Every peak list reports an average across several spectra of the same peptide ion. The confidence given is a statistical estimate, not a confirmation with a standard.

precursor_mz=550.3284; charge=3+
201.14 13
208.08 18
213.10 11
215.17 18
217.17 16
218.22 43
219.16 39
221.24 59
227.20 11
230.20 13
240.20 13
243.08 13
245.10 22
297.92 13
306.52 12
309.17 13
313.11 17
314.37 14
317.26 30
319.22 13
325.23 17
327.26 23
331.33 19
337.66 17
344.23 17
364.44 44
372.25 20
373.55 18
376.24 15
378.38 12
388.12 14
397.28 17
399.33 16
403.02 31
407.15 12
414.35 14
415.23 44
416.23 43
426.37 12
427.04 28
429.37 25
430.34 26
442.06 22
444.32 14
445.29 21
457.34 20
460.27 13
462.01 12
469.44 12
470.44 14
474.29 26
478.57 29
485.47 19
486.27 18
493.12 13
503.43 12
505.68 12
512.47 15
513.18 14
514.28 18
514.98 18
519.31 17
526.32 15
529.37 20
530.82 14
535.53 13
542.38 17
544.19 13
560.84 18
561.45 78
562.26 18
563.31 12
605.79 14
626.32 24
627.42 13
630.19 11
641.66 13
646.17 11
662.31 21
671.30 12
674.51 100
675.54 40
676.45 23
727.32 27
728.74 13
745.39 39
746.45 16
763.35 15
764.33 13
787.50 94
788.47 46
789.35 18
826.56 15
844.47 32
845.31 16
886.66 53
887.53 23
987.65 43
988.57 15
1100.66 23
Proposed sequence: AFTTQLTVLLMLVAK (99%)
Mods: none
Monoisotopic mass: 1647.9634 Da
Bonds covered: 9 of 14
From protein: Glutamine--fructose-6-phosphate aminotransferase [isomerizing] (glmS, P17169)
Residues whose order the peaks leave open: A1-Q5, A14-K15
Peaks accounted for: 674.51 y6 | 787.50 y7 | 561.45 y5 | 886.66 y8 | 788.47 y7 isotope | 218.22 y2 | 987.65 y9 | 675.54 y6 isotope | 745.39 b7-H2O | 844.47 b8-H2O | 317.26 y3 | 430.34 y4 | 887.53 y8 isotope | 1100.66 y10 | 662.31 b6 | 562.26 y5 isotope | 746.45 b7-H2O isotope | 845.31 b8-H2O isotope | 763.35 b7 | 988.57 y9 isotope | 201.14 b2-H2O or y2-NH3

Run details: The sample material stems from Escherichia coli. Note that fragmentation was by HCD. MS2 resolution: low (0.5 m/z tolerance).